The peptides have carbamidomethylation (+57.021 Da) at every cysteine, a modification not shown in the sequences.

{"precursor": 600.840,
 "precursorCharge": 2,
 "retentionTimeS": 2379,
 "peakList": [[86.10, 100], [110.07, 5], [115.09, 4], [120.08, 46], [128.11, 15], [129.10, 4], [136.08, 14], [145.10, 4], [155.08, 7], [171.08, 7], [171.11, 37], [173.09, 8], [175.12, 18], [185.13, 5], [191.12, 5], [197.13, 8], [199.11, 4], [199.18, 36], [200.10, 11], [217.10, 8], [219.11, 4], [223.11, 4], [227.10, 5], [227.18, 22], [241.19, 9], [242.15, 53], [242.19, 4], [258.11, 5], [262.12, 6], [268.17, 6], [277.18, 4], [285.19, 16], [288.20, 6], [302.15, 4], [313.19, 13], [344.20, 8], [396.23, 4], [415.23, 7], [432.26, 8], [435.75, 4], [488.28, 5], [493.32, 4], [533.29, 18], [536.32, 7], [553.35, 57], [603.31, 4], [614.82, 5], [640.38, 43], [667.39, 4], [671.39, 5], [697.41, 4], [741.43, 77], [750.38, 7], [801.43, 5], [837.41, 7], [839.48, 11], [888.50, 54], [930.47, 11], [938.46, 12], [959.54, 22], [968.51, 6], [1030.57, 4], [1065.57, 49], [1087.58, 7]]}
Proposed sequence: LGAAFTSPPIAR 0.99
Molecular formula: C55H89N15O15
Calculated mass: 1199.6663 Da
Share of listed intensity explained: 61%
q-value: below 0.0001
Protein: histidinol-phosphate transaminase (FUG_LOCUS511579, A0A4E9EJN2)
Location: 305-316
Residues the ladder does not order: P8-A11
Labelled peaks: 86.10 is L/I immonium, 120.08 is F immonium, 171.11 is b2, 175.12 is y1, 185.13 is int. IA, 191.12 is int. AF-28, 200.10 is int. GAA, 219.11 is int. AF, 242.15 is b3, 285.19 is a4, 313.19 is b4, 435.75 is y8-18^2+, 536.32 is y5-17, 553.35 is y5, 640.38 is y6, 741.43 is y7, 888.50 is y8, 959.54 is y9, 1030.57 is y10, 1087.58 is y11
Probably co-isolated: FNTSFDEIAR, 2+, precursor 600.29. Ions: 262.12 is b2, 488.28 is y4, 603.31 is y5, 750.38 is y6, 837.41 is y7, 938.46 is y8

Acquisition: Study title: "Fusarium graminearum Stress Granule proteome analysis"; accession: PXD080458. The material is from Fusarium graminearum. Experimental condition: extract: stress granule-enriched fraction. The proteins were cleaved with trypsin. The mass spectrometer was Q Exactive.